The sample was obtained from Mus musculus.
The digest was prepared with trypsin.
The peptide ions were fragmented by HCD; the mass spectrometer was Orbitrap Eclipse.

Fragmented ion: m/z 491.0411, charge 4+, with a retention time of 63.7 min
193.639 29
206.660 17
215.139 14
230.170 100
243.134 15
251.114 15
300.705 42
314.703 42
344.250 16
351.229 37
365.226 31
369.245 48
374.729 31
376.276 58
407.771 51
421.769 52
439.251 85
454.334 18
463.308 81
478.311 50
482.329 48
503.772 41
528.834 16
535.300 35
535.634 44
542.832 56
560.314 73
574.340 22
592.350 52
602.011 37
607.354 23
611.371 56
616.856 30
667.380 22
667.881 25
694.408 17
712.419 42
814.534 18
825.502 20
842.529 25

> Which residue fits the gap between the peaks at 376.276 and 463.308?
The residue matching the gap of 87.032 is serine (S), residue mass 87.032.

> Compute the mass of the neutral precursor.
1960.135 Da, calculated as (m/z − 1.00728) × 4.

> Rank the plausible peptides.
[+229.1629]-RLETLLEERESK[+229.1629]
Est. probability: 99%

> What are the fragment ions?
{"whole tag": 230.170, "y5²⁺": 439.251, "y2": 463.308, "y7²⁺": 560.314, "y1": 376.276, "b3-NH3": 611.371, "b7²⁺": 542.832, "b5²⁺": 421.769, "y3": 592.350, "b6²⁺": 478.311, "b2-NH3": 482.329, "b4-NH3": 712.419, "b3²⁺": 314.703, "y6²⁺": 503.772, "y4²⁺": 374.729, "b4²⁺": 365.226, "y8²⁺": 616.856, "b1²⁺": 193.639, "b5": 842.529, "y9²⁺ isotope": 667.881, "b8²⁺": 607.354, "y9²⁺": 667.380, "y3-H2O": 574.340, "b5-NH3": 825.502, "a5": 814.534, "internal-LE": 243.134, "internal-TL": 215.139}